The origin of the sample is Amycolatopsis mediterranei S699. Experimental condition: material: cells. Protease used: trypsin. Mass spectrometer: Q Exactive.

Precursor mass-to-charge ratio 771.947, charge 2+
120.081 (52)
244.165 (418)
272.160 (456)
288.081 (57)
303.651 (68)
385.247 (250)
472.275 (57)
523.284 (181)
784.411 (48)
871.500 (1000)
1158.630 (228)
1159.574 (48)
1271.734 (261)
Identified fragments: y9 (871.50); y12 (1158.63); y13 (1271.73); b2 (272.16); b3 (385.25); b4 (472.28); a2 (244.17)
Candidate: (cam)-TLLSSIPGAAVTSIR [doubtful, 35%] or something else [leaning, 65%]
Measured neutral mass: 1541.879 Da